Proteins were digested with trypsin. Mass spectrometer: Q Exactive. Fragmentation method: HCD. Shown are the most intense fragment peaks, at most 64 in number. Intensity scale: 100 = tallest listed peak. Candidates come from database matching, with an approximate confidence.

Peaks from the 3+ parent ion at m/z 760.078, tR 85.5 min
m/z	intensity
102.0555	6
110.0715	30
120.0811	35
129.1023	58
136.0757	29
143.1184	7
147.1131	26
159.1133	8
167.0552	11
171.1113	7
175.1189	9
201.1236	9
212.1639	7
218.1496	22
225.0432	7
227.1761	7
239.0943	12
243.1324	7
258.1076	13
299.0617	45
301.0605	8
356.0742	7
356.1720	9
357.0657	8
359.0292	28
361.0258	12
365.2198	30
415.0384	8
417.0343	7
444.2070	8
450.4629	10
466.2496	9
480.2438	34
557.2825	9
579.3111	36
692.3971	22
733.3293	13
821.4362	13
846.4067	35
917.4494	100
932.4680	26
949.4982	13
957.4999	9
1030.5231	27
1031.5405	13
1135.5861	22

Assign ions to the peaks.
147.1131: y(1), 218.1496: y(2), 365.2198: y(3), 480.2438: y(4), 579.3111: y(5), 692.3971: y(6), 821.4362: y(7), 949.4982: y(8), 1135.5861: y(10), 356.1720: b(3), 733.3293: b(6), 846.4067: b(7), 917.4494: b(8), 1030.5231: b(9), 957.4999: b(17)²⁺, 129.1023: y(1)-H2O, 201.1236: y(2)-NH3, 932.4680: y(8)-NH3, 466.2496: y(8)-H2O²⁺, 1031.5405: y(9)-NH3, 227.1761: internal II, 243.1324: internal EL, 258.1076: internal QE, 444.2070: internal SVQE, 102.0555: imm E, 110.0715: imm H, 120.0811: imm F

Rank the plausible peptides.
FAHFTELAIISVQEIVDFAK, very high, 99%

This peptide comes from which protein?
Oxysterols receptor LXR-beta (NR1H2, P55055), residues 267 to 286.

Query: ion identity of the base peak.
The peak at m/z 917.4494 is assigned to b(8), which represents the first 8 residues (FAHFTELA), charge 1+.

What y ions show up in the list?
y1, y2, y3, y4, y5, y6, y7, y8 and y10.